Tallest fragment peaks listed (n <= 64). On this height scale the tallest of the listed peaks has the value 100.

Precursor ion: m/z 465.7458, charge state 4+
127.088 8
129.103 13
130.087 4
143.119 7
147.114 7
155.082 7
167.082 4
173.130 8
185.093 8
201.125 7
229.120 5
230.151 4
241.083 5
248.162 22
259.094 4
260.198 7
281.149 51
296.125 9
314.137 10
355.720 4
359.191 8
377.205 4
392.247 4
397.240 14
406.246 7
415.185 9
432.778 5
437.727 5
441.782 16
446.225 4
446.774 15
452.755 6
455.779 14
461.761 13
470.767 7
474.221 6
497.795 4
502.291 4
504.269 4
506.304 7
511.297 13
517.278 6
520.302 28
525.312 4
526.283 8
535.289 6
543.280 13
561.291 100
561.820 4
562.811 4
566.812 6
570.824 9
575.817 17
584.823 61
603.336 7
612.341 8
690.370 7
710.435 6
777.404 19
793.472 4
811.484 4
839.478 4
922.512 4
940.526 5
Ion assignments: 147.114 [y1 +K] | 248.162 [y2 +T] | 377.205 [y3 +E] | 561.291 [y5 +PS] | 281.149 [y5++] | 710.435 [b7] | 355.720 [b7++] | 811.484 [b8 +T] | 406.246 [b8++] | 455.779 [b9++ +V] | 520.302 [b10++ +E] | 584.823 [b11++ +E] | 129.103 [y1-H2O] | 130.087 [y1-NH3] | 230.151 [y2-H2O] | 359.191 [y3-H2O] | 446.225 [y4-H2O] | 543.280 [y5-H2O] | 127.088 [b2-NH3++] | 525.312 [b5-NH3] | 793.472 [b8-H2O] | 397.240 [b8-H2O++] | 446.774 [b9-H2O++] | 511.297 [b10-H2O++] | 575.817 [b11-H2O++] | 155.082 [int GP] | 167.082 [int PS-H2O] | 173.130 [int TV-CO] | 185.093 [int PS] | 201.125 [int TV] | 229.120 [int VE] | 241.083 [int EE-H2O] | 259.094 [int EE] | 296.125 [int PSE-H2O] | 314.137 [int PSE] | 415.185 [int PSET]
Interpretation: LRSKGPATVEEMPSETK (firm, 99%)
PTMs: none | Molecular formula: C78H134N22O28S | Mass error: +4.4 ppm | Matched intensity: 73% | Source protein: PDZ domain-containing protein GIPC2 (GIPC2, Q8TF65) | Taxon: Homo sapiens | Observed mass: 1858.954 Da | Residues the ladder does not order: L1-A7, P13-S14

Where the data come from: The biological source of the sample is Homo sapiens. Cleavage enzyme: trypsin. Which fragmentation method? HCD.